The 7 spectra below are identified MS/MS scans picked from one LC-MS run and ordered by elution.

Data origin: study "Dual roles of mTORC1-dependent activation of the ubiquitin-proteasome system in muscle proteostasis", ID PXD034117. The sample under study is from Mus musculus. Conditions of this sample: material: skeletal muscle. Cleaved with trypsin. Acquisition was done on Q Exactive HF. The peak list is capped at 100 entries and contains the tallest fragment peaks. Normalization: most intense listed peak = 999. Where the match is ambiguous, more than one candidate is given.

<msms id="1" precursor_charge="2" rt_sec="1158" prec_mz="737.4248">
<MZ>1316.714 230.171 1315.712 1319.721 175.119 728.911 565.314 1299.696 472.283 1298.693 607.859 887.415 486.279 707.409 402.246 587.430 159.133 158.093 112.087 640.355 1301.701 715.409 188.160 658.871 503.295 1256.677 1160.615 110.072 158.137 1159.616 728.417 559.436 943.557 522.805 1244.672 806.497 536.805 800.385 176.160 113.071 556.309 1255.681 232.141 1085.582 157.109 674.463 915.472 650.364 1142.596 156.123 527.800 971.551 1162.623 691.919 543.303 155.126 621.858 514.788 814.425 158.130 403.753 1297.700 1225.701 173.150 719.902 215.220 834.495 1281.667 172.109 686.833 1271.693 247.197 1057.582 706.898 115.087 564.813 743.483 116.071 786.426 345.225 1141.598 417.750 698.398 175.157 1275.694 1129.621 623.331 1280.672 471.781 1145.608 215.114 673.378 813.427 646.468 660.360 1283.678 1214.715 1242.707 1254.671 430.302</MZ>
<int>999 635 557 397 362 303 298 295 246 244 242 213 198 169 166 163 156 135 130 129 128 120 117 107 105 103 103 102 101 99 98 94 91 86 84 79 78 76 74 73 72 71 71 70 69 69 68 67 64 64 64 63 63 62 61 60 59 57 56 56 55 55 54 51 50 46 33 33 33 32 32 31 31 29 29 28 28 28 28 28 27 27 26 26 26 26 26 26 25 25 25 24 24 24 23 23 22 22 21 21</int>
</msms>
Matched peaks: 110.072 H immonium, 112.087 R-NH3 immonium, 157.109 y1-H2O+, 158.093 y1-NH3+, 175.119 y1+, 215.114 y2-NH3+, 230.171 cleaved tag, 232.141 y2+, 345.225 y3+, 402.246 y4+, 486.279 b4++, 503.295 y5+, 527.800 b5-H2O++, 536.805 b5++, 556.309 b6-H2O++, 559.436 a1+, 565.314 b6++, 587.430 b1+, 621.858 b7++, 623.331 y6-NH3+, 640.355 y6+, 646.468 a2+, 650.364 b8++, 674.463 b2+, 728.417 prec-H2O++, 728.911 prec-NH3++, 800.385 y7+, 806.497 a3+, 834.495 b3+, 887.415 y8+, 943.557 a4+, 971.551 b4+, 1129.621 b6+, 1214.715 a7+, 1242.707 b7+
Best candidate: [TMT6plex]-K[TMT6plex]SC[Carbamidomethyl]HTGLGR
Estimated confidence: 99%
Bonds covered: 8 of 8
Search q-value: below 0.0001

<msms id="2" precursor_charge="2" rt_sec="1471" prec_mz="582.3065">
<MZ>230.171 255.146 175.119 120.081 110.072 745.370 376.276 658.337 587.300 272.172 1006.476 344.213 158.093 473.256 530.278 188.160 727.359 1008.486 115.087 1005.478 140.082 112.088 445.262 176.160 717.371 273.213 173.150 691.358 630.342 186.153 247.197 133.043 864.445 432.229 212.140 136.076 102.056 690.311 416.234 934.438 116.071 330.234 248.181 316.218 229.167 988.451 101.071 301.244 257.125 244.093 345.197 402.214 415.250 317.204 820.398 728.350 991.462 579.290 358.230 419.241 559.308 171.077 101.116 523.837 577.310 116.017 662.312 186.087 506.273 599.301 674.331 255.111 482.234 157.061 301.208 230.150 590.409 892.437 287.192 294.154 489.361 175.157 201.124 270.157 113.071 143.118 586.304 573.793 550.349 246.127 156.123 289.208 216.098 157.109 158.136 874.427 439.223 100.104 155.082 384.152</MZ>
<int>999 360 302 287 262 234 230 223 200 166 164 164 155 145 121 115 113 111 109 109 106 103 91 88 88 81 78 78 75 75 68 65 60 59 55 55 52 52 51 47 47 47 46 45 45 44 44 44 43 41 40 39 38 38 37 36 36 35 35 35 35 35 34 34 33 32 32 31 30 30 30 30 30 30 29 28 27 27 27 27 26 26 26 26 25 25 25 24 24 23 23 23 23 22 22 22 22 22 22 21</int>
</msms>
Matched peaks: 102.056 E immonium, 112.088 R-NH3 immonium, 120.081 F immonium, 157.109 y1-H2O+, 158.093 y1-NH3+, 175.119 y1+, 230.171 cleaved tag, 255.146 y2-NH3+, 272.172 y2+, 316.218 a1+, 344.213 b1+, 402.214 y3-NH3+, 419.241 y3+, 445.262 a2+, 473.256 b2+, 506.273 y4+, 559.308 a3+, 573.793 prec-NH3++, 577.310 y5+, 587.300 b3+, 630.342 a4+, 658.337 b4+, 674.331 y6-NH3+, 691.358 y6+, 717.371 a5+, 727.359 b5-H2O+, 745.370 b5+, 820.398 y7+, 864.445 a6+, 874.427 b6-H2O+, 892.437 b6+
Best candidate: [TMT6plex]-NENASFPR
Estimated confidence: 99%
Bonds covered: 7 of 7
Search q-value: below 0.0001
Source protein: Reticulon-4 (Rtn4, Q99P72)
Residues: 422-429
Organism: Mus musculus

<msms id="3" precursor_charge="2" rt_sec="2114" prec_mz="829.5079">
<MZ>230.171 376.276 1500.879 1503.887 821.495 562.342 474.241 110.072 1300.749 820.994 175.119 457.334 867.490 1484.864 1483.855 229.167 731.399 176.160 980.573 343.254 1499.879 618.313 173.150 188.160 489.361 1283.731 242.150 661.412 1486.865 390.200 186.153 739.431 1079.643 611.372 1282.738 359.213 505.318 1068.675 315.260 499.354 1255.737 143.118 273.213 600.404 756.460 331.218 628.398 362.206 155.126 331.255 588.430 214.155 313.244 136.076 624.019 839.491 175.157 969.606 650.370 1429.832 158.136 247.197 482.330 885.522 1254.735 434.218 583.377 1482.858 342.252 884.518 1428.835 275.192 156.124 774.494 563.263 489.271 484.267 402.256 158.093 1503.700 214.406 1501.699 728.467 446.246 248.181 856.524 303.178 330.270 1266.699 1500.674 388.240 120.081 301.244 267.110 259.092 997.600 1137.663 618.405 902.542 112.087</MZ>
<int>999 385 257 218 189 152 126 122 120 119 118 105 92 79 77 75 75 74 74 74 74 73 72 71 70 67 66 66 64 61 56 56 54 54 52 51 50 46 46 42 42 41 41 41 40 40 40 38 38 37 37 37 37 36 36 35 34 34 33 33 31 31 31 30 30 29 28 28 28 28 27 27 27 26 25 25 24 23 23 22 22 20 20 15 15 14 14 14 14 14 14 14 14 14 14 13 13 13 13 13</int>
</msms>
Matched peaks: 112.087 R-NH3 immonium, 230.171 cleaved tag, 315.260 a1+, 343.254 b1+, 376.276 y1+, 482.330 b2-NH3+, 499.354 b2+, 505.318 y2+, 562.342 y3+, 600.404 a3+, 611.372 b3-NH3+, 628.398 b3+, 661.412 y4+, 728.467 a4+, 739.431 b4-NH3+, 756.460 b4+, 774.494 y5+, 820.994 prec-NH3++, 821.495 prec-NH3++ isotope, 856.524 a5+, 867.490 b5-NH3+, 884.518 b5+, 885.522 y6-NH3+, 902.542 y6+, 969.606 a6+, 980.573 b6-NH3+, 997.600 b6+, 1079.643 b7-NH3+, 1254.735 a9+, 1255.737 a9+ isotope, 1282.738 b9+, 1283.731 b9+ isotope
Best candidate: [TMT6plex]-LREQQLVGEK[TMT6plex]
Estimated confidence: 99%
Bonds covered: 9 of 9
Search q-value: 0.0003

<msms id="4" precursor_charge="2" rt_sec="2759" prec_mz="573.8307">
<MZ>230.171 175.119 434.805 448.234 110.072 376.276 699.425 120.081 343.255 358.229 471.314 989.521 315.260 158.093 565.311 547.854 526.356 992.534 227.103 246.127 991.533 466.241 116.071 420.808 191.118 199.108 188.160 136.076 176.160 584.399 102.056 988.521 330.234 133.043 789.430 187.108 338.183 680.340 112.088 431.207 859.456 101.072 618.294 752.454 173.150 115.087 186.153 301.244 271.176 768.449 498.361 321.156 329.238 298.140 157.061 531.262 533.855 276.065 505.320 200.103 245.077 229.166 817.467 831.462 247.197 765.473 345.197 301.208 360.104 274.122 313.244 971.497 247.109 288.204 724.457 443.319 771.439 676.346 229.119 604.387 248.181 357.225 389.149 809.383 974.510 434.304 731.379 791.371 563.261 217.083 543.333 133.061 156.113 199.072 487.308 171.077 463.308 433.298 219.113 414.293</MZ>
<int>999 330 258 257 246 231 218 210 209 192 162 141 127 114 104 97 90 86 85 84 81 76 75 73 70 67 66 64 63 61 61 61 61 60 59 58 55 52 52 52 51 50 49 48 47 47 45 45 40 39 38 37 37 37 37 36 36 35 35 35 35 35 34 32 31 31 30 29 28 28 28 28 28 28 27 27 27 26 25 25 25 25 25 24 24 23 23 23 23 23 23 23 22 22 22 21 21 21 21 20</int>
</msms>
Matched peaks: 101.072 Q immonium, 112.088 R-NH3 immonium, 133.043 C(cam) immonium, 158.093 y1-NH3+, 175.119 y1+, 230.171 cleaved tag, 271.176 y2-NH3+, 288.204 y2+, 330.234 a1+, 358.229 b1+, 389.149 int IDC[Carbamidomethyl], 431.207 y3-NH3+, 443.319 a2+, 448.234 y3+, 471.314 b2+, 563.261 y4+, 565.311 prec-NH3++, 584.399 b3+, 676.346 y5+, 699.425 b4+, 789.430 y6+, 831.462 a5+, 859.456 b5+
Best candidate: [TMT6plex]-QLIDC[Carbamidomethyl]IR
Estimated confidence: 99%
Bonds covered: 6 of 6
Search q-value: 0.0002
Source protein: E3 ubiquitin-protein ligase HECTD1 (Hectd1, Q69ZR2)
Residues: 365-371
Organism: Mus musculus

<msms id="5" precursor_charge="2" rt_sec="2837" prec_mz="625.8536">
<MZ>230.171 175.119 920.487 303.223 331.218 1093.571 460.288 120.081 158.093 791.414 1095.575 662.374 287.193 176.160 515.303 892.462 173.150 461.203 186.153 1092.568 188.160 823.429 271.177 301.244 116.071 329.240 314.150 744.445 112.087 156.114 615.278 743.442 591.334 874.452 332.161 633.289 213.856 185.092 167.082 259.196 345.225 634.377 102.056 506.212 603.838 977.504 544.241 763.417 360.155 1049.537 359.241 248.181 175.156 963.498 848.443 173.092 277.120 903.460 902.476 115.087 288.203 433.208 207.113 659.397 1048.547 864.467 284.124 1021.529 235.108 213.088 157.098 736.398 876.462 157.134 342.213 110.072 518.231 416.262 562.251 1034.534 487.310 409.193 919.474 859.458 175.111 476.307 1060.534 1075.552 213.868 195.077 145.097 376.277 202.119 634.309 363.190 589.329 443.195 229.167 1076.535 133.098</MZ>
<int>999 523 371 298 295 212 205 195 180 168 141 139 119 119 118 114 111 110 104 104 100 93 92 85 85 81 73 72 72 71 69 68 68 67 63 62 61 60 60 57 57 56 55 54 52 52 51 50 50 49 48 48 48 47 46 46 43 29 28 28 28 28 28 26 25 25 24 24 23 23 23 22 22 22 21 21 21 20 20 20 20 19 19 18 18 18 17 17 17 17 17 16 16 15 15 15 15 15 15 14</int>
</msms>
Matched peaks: 102.056 E immonium, 112.087 R-NH3 immonium, 120.081 F immonium, 158.093 y1-NH3+, 175.119 y1+, 230.171 cleaved tag, 271.177 y2-NH3+, 288.203 y2+, 303.223 a1+, 314.150 int PSF-H2O, 331.218 b1+, 332.161 int PSF, 342.213 y3-NH3+, 359.241 y3+, 460.288 y4+, 461.203 int PSFE, 487.310 a3+, 515.303 b3+, 562.251 int PSFET, 589.329 y5+, 633.289 int PSFETA, 634.377 a4+, 662.374 b4+, 736.398 y6+, 763.417 a5+, 791.414 b5+, 823.429 y7+, 864.467 a6+, 874.452 b6-H2O+, 892.462 b6+, 902.476 y8-H2O+, 903.460 y8-NH3+, 920.487 y8+, 963.498 b7+
Best candidate: [TMT6plex]-TPSFETALR
Estimated confidence: 99%
Bonds covered: 8 of 8
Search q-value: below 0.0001
Source protein: Obscurin (Obscn, A2AAJ9)
Residues: 7887-7895
Organism: Mus musculus

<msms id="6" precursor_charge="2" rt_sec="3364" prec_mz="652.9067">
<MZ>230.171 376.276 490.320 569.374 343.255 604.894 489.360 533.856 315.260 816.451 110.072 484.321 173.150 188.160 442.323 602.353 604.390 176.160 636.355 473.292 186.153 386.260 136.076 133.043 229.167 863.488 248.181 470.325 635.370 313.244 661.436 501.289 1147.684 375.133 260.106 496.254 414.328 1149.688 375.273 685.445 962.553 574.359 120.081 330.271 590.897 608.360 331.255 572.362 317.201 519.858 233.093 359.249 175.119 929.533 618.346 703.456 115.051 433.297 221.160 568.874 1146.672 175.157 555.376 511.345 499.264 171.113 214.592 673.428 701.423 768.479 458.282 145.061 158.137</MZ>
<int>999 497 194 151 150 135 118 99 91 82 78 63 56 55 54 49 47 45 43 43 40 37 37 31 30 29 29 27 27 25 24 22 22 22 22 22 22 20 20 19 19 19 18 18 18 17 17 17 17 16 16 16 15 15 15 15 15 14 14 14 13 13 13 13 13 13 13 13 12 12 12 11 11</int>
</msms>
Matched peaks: 133.043 C(cam) immonium, 230.171 cleaved tag, 315.260 a1+, 343.255 b1+, 359.249 y1-NH3+, 375.133 int C[Carbamidomethyl]VD, 376.276 y1+, 414.328 a2+, 442.323 b2+, 489.360 y2+, 574.359 a3+, 602.353 b3+, 604.390 y3+, 673.428 a4+, 685.445 y4-H2O+, 701.423 b4+, 703.456 y4+, 816.451 b5+, 863.488 y5+, 929.533 b6+, 962.553 y6+
Best candidate: [TMT6plex]-LVC[Carbamidomethyl]VDIK[TMT6plex]
Estimated confidence: 99%
Bonds covered: 6 of 6
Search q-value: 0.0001
Source protein: Integrin alpha-7 (Itga7, Q61738)
Residues: 544-550
Organism: Mus musculus

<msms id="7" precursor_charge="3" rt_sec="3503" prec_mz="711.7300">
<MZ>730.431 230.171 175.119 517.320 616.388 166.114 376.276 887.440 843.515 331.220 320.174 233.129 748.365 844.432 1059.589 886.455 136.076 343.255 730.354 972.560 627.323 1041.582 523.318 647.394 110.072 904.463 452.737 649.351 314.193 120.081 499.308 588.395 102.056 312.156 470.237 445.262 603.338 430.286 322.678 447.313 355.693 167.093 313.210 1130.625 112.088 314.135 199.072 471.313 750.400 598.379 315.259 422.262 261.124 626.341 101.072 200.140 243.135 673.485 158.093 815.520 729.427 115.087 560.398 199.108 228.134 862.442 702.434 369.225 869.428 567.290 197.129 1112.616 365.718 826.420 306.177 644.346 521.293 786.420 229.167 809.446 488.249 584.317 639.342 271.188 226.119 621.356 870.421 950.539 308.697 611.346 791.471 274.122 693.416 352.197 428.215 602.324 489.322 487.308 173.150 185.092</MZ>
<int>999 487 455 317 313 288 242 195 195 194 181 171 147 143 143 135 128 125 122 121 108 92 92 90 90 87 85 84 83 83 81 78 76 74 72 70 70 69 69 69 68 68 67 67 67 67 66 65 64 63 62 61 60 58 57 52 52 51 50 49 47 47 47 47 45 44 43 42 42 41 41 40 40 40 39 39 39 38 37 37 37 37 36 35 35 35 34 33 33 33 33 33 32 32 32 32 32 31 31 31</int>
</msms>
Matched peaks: 102.056 E immonium, 112.088 R-NH3 immonium, 136.076 Y immonium, 158.093 y1-NH3+, 166.114 y2++, 175.119 y1+, 197.129 int VP, 199.108 int PT, 200.140 int NL-CO, 228.134 int NL, 230.171 cleaved tag, 233.129 int PY-CO, 243.135 int LE, 261.124 int PY, 313.210 y2-H2O+, 314.135 int PTD, 314.193 y2-NH3+, 315.259 a1+, 322.678 y5++, 331.220 y2+, 343.255 b1+, 430.286 b2+, 452.737 y7++, 470.237 int PTDR, 489.322 a3+, 499.308 b3-H2O+, 517.320 b3+, 588.395 a4+, 598.379 b4-H2O+, 616.388 b4+, 626.341 y5-H2O+, 627.323 y5-NH3+, 644.346 y5+, 702.434 a5+, 730.354 int PYPTDR, 730.431 b5+, 815.520 a6+, 843.515 b6+, 886.455 y7-H2O+, 887.440 y7-NH3+, 904.463 y7+, 972.560 b7+, 1041.582 b8-H2O+, 1059.589 b8+, 1112.616 b9-H2O+, 1130.625 b9+
Best candidate: [TMT6plex]-LSSVNLESAVPYPTDRR
Estimated confidence: 90%
Bonds covered: 13 of 16
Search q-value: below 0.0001
Source protein: Laminin subunit alpha-2 (Lama2, Q60675)
Residues: 696-712
Organism: Mus musculus